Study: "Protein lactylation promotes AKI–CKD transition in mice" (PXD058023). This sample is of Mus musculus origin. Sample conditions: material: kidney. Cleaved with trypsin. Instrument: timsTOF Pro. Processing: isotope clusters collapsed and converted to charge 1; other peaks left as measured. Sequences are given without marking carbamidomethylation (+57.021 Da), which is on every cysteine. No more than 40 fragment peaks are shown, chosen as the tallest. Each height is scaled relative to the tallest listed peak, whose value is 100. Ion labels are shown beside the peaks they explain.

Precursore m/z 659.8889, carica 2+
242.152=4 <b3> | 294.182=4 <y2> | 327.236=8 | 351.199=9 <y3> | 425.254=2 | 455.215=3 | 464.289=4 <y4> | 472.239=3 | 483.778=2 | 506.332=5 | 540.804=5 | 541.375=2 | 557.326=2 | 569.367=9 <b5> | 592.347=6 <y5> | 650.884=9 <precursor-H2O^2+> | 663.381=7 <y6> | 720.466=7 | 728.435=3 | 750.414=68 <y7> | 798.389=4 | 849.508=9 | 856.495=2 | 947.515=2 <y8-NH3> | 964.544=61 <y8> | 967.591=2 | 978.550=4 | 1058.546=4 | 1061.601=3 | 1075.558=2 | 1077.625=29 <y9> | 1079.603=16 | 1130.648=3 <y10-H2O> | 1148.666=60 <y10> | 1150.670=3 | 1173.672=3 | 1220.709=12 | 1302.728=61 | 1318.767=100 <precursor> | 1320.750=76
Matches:
  VAAIK(+86.04)SAQLGFK: good
Modified residues: hydroxyisobutyrylation on K5
Formula: C61H103N15O17
Calculated monoisotopic mass: 1317.7656 Da
Intensity explained: 61%
Backbone bonds with an ion: 9 of 11
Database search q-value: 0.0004
Protein: Dihydrolipoyl dehydrogenase, mitochondrial (Dld, O08749)
Termini: one end was not made by the enzyme
Residues whose order the peaks leave open: V1-A2, F11-K12